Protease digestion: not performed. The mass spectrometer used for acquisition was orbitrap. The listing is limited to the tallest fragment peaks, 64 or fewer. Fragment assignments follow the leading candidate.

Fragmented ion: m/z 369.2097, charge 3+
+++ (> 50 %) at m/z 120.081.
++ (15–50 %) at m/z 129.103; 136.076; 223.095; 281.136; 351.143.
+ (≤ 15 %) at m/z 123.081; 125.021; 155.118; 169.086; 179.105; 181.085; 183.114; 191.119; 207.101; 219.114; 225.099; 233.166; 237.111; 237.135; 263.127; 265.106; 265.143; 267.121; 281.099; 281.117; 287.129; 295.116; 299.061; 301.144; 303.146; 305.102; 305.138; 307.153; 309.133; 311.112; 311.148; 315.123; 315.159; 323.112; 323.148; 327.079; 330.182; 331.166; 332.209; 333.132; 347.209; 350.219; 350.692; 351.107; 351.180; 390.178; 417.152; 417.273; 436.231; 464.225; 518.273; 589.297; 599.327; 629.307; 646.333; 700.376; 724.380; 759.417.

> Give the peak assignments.
y2 +HF	303.146
y3 +S	390.178
y4 +K	518.273
y5 +Q	646.333
y6 +I	759.417
b3 +KAF	347.209
y5-NH3	629.307
y5-NH3 2+	315.159
b2-NH3	183.114
b3-NH3	330.182
immonium F	120.081

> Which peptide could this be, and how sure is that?
1. KAFIQKSHF (confidence 99%)

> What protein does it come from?
Zinc finger protein 41 (ZNF41, P51814), residues 488 to 496.

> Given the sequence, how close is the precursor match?
Error in ppm: -0.7 (calculated m/z 369.2099).

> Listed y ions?
y2, y3, y4, y5 and y6.